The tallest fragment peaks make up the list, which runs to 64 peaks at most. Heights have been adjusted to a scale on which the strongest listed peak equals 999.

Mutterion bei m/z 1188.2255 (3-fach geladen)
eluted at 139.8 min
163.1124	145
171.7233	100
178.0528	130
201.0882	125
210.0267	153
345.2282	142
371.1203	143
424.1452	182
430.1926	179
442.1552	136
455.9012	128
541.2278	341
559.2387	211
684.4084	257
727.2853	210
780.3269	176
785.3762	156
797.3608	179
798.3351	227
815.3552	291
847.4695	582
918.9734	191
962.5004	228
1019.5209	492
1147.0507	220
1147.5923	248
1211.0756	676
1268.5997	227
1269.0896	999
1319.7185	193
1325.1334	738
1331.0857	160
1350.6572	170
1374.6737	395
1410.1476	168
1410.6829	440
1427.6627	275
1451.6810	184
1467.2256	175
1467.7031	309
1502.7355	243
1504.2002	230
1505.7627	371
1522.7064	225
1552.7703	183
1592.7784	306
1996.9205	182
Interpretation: not identified
Precursor neutral mass: 3561.655 Da

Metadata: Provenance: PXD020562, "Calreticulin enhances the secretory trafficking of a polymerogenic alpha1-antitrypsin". Species sampled: Homo sapiens. The sample: strain: Huh7.5; material: hepatoma cells; treatment: transfected with eYFP-ATZ; extract: GFP-Trap pull-down of eYFP-ATZ. Proteins were proteolysed with trypsin. Fragmented using HCD.